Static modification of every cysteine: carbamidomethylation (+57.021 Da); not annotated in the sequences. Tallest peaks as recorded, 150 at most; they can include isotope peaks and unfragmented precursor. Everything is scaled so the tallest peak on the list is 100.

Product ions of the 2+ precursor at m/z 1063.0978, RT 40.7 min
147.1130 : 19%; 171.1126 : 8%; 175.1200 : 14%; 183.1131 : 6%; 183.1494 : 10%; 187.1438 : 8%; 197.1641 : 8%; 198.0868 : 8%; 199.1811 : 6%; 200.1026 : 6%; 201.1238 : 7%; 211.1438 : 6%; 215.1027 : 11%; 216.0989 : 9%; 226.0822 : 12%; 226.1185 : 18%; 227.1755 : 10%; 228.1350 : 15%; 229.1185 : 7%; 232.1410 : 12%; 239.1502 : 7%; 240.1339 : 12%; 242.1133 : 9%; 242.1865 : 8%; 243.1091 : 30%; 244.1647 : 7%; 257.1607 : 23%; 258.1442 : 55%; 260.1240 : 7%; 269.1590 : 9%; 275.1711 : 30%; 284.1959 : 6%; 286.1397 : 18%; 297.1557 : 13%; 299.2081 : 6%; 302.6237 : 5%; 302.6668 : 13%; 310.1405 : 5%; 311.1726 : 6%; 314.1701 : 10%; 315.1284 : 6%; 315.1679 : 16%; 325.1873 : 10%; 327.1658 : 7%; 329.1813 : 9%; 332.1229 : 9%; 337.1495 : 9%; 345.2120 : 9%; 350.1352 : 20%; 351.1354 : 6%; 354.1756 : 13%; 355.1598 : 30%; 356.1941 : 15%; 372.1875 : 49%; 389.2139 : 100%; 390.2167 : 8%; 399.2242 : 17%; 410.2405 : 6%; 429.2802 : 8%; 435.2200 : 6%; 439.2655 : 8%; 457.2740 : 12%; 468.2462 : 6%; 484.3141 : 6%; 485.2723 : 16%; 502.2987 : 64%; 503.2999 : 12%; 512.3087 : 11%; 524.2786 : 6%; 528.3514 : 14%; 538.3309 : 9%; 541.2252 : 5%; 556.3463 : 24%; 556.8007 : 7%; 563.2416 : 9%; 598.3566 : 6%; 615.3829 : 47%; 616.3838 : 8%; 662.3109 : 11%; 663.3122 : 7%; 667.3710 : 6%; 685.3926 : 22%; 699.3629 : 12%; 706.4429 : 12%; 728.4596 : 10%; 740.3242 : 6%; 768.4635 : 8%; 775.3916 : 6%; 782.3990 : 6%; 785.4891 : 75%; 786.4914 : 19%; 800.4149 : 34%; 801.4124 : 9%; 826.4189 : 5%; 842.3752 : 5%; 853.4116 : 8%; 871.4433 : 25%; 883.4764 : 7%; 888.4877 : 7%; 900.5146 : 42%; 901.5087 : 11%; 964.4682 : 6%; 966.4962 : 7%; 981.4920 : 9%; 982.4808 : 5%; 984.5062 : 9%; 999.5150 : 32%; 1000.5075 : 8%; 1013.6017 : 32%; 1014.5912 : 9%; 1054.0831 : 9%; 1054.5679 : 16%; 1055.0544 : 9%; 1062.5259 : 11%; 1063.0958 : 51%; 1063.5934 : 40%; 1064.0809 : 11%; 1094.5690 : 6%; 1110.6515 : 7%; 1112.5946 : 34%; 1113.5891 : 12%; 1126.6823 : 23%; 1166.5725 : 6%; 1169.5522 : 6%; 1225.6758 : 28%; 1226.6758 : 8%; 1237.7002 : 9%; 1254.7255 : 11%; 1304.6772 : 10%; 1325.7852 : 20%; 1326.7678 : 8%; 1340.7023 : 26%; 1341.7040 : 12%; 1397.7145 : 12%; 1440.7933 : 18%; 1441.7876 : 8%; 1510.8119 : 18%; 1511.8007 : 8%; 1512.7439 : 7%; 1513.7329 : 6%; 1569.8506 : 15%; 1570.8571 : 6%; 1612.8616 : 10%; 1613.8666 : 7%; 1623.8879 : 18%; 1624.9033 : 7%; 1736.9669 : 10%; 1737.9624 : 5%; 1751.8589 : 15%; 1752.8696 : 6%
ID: KLGGTVEDAQLIDGLLLNQK (confidence 99%)
Calculated mass: 2124.1790 Da | Explained intensity: 70% | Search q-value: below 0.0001 | Precursor neutral mass: 2124.181 Da
Ions assigned: [(389.21, "y3"), (785.49, "y7"), (502.30, "y4"), (258.14, "y2-17"), (1063.10, "p^2+"), (372.19, "y3-17"), (615.38, "y5"), (900.51, "y8"), (1063.59, "p^2+ 13C"), (800.41, "b8"), (1112.59, "b11"), (999.52, "b10"), (1013.60, "y9"), (275.17, "y2"), (243.11, "internal-NQ"), (1225.68, "b12"), (1340.70, "b13"), (871.44, "b9"), (556.35, "b6"), (1126.68, "y10"), (257.16, "y2-18"), (685.39, "b7"), (1325.79, "y12"), (147.11, "y1"), (786.49, "y7 13C"), (286.14, "internal-IDG"), (1440.79, "y13"), (1510.81, "b15"), (1623.89, "b16"), (399.22, "internal-LIDG"), (315.17, "internal-GGTV"), (485.27, "y4-17"), (356.19, "internal-LNQ"), (1569.85, "y14"), (228.14, "internal-LN"), (528.35, "a6"), (699.36, "b14^2+"), (457.27, "b5"), (1341.70, "b13 13C"), (503.30, "y4 13C"), (1113.59, "b11 13C"), (1397.71, "b14"), (1254.73, "y11"), (1736.97, "b17"), (227.18, "internal-LI"), (728.46, "y6"), (981.49, "b10-18"), (1237.70, "y11-17"), (801.41, "b8 13C"), (216.10, "internal-GGT"), (538.33, "b6-18"), (1054.08, "p-18^2+"), (329.18, "internal-LGGT"), (242.19, "b2"), (1441.79, "y13 13C"), (439.27, "b5-18"), (768.46, "y7-17"), (616.38, "y5 13C"), (1226.68, "b12 13C"), (390.22, "y3 13C"), (171.11, "internal-LG"), (429.28, "a5"), (198.09, "internal-GGT-18"), (556.80, "b11^2+"), (229.12, "internal-VE"), (1624.90, "b16 13C"), (883.48, "y8-17"), (201.12, "internal-TV"), (200.10, "internal-AQ"), (199.18, "internal-LI-28"), (1094.57, "b11-18"), (1570.86, "y14 13C"), (299.21, "b3"), (315.13, "internal-DAQ"), (598.36, "y5-17"), (284.20, "internal-GLL"), (183.11, "internal-TV-18"), (667.37, "b7-18"), (782.40, "b8-18"), (1737.96, "b17 13C"), (982.48, "b10-17")]

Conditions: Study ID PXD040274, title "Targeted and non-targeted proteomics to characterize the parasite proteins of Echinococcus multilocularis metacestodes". Biological source: Echinococcus multilocularis. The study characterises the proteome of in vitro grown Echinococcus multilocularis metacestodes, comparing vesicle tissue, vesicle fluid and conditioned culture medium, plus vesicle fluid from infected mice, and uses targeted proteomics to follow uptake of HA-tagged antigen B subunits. Recorded for this sample: material: metacestode vesicle tissue; method: nanoLC C18, Q Exactive, data-dependent label-free. Proteins were proteolysed with trypsin. Fragmentation type: HCD.